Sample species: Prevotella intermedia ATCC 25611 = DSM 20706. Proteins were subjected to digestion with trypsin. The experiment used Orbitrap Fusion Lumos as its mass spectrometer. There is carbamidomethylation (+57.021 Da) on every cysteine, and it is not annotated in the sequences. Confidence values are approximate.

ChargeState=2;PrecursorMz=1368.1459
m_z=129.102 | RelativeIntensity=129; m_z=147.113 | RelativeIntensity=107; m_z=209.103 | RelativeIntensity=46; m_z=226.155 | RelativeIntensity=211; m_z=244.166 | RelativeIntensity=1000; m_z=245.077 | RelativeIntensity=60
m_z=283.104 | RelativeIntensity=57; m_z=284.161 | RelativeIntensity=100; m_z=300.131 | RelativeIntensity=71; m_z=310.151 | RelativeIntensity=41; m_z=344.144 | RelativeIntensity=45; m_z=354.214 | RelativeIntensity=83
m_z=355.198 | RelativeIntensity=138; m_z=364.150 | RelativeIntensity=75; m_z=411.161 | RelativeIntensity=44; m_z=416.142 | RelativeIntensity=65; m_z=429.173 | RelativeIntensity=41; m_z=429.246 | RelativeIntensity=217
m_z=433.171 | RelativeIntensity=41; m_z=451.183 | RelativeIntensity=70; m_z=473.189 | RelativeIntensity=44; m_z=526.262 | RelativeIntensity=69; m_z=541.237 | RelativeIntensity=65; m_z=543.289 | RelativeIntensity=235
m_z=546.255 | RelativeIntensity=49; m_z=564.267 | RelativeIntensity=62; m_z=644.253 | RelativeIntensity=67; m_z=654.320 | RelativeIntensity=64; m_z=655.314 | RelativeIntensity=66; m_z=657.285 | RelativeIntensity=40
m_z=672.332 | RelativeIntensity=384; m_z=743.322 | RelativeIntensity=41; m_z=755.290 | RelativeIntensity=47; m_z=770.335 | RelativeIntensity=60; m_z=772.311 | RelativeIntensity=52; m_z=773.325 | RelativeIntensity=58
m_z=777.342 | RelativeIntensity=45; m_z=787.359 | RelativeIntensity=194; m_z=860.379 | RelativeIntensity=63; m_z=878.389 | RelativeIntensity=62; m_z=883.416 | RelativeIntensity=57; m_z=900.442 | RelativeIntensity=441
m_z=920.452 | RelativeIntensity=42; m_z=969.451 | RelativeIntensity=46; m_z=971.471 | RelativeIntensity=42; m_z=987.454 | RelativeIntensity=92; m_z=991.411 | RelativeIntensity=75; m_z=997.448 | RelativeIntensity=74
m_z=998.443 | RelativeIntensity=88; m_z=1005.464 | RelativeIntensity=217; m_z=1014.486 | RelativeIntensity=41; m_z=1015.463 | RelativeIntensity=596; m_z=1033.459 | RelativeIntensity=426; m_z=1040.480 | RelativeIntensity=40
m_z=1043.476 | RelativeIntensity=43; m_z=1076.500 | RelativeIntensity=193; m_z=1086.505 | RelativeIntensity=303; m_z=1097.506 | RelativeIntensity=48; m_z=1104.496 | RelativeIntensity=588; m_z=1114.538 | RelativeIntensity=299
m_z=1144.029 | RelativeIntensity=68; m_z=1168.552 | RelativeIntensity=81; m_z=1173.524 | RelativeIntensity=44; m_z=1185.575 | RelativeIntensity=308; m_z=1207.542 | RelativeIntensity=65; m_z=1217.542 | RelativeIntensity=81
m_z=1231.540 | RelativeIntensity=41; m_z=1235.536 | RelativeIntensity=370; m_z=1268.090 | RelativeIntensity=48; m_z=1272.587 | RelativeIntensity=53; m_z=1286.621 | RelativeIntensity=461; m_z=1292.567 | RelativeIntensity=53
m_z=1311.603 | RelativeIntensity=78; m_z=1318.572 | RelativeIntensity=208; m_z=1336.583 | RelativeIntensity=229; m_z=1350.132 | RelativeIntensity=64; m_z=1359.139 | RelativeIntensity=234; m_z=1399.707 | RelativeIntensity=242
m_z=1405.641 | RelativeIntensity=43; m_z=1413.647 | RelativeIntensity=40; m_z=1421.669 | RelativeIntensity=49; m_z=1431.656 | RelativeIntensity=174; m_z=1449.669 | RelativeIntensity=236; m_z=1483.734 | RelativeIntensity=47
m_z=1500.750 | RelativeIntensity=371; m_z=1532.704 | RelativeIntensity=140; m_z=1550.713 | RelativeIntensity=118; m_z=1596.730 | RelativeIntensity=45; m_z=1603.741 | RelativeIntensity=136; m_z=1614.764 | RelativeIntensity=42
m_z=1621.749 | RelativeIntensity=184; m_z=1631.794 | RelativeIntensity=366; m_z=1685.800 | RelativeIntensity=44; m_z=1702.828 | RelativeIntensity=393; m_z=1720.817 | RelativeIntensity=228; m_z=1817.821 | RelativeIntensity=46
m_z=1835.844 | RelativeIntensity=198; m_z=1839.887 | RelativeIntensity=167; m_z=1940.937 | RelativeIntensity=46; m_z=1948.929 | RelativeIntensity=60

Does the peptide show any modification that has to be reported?
No.

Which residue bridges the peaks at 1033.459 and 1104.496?
Observed 71.037, residue mass 71.037, matched to alanine (A).

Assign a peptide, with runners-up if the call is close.
ISTFDSGSTHAMTLTAVDLDENGQPK (almost certain)

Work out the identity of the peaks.
147.11 y1, 244.17 y2, 429.25 y4, 543.29 y5, 672.33 y6, 787.36 y7, 900.44 y8, 1015.46 y9, 1114.54 y10, 1185.58 y11, 1286.62 y12, 1399.71 y13, 1500.75 y14, 1631.79 y15, 1702.83 y16, 1839.89 y17, 920.45 y17++, 1940.94 y18, 1014.49 y19++, 1144.03 y22++, 1268.09 y24++, 1311.60 y25++, 564.27 b5, 1033.46 b10, 1104.50 b11, 1235.54 b12, 1336.58 b13, 1449.67 b14, 1550.71 b15, 1621.75 b16, 1720.82 b17, 1835.84 b18, 1948.93 b19, 129.10 y1-H2O, 226.16 y2-H2O, 354.21 y3-H2O, 355.20 y3-NH3, 526.26 y5-NH3, 654.32 y6-H2O, 770.34 y7-NH3, 883.42 y8-NH3, 998.44 y9-NH3, 1097.51 y10-NH3, 1168.55 y11-NH3, 1483.73 y14-NH3, 1614.76 y15-NH3, 1685.80 y16-NH3, 284.16 b3-H2O, 546.26 b5-H2O, 777.34 b8-H2O, 878.39 b9-H2O, 1318.57 b13-H2O, 1431.66 b14-H2O, 1532.70 b15-H2O, 1603.74 b16-H2O, 1817.82 b18-H2O, 1173.52 b23-H2O++, 1005.46 a10, 1076.50 a11, 1207.54 a12, 1421.67 a14, 1359.14 precursor-H2O++, 209.10 HA internal, 245.08 DE internal, 300.13 NGQ internal, 310.15 THA internal, 344.14 DLD internal, 364.15 TFD internal, 416.14 DENG internal, 429.17 ENGQ internal, 451.18 STFD internal, 473.19 DLDE internal

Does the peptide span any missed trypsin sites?
No missed cleavages.

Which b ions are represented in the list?
b5, b10, b11, b12, b13, b14, b15, b16, b17, b18 and b19.